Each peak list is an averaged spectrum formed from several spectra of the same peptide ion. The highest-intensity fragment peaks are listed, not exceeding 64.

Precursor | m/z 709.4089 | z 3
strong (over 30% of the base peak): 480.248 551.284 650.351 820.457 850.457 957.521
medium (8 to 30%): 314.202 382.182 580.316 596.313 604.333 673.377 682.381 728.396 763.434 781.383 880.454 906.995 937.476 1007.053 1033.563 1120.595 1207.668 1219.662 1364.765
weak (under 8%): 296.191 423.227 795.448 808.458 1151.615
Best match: LVTLPFHVVSGGVGLVAGTFR
Posterior probability: 99%
Mods: none
Monoisotopic mass: 2125.2048 Da
Intensity explained: 91%
Assigned peaks: {"b3-H2O": 296.191, "b3": 314.202, "internal-PFH": 382.182, "y3": 423.227, "y4": 480.248, "y5": 551.284, "internal-PFHVV": 580.316, "b12²⁺": 604.333, "y6": 650.351, "b14-H2O²⁺": 673.377, "b14²⁺": 682.381, "y15²⁺": 728.396, "y7": 763.434, "b7": 808.458, "y8": 820.457, "y17²⁺": 850.457, "y18²⁺": 906.995, "y19²⁺": 957.521, "y20²⁺": 1007.053, "y11": 1033.563, "y12": 1120.595, "b12": 1207.668, "y13": 1219.662}

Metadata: Sample source (organism): Zea mays. Ion dissociation was performed by CID.